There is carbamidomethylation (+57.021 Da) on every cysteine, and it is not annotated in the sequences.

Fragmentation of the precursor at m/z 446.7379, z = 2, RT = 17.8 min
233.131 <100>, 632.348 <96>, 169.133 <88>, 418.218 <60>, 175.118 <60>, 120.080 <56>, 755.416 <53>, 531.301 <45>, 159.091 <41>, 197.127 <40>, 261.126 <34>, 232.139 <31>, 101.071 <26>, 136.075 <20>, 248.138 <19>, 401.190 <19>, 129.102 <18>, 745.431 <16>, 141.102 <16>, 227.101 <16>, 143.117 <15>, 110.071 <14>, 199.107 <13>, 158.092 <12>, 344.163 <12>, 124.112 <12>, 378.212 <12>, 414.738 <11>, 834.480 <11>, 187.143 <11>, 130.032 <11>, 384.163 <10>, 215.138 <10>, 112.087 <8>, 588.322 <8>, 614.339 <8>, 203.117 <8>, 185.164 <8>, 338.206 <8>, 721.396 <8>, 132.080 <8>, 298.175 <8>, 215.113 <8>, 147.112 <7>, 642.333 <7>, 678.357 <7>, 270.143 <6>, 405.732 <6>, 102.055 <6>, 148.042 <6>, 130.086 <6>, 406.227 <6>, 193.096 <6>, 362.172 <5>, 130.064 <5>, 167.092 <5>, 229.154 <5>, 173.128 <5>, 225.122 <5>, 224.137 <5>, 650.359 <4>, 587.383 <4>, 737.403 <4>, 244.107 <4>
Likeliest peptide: M[+15.9949]LTIWGR
Assignment confidence: 99%
Other contenders: none found
Mods: oxidation on M1
Calculated mass: 891.4637 Da
Precursor mass error: -2.7 ppm
Matched intensity: 53%
Measured neutral mass: 891.461 Da
Stretches of unproven order: none
Fragment matches: 112.087 imm. R-NH3; 158.092 y1-NH3; 159.091 imm. W; 175.118 y1; 187.143 internal LT-CO; 197.127 b2-CH4SO; 215.113 y2-NH3; 215.138 internal LT; 232.139 y2; 233.131 a2; 244.107 internal WG; 261.126 b2; 298.175 b3-CH4SO; 344.163 b3-H2O; 362.172 b3; 401.190 y3-NH3; 414.738 prec-CH4SO²⁺; 418.218 y3; 531.301 y4; 614.339 y5-H2O; 632.348 y5; 745.431 y6

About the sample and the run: The peptides come from proteins digested with trypsin. Data were collected with HCD fragmentation on Q Exactive HF.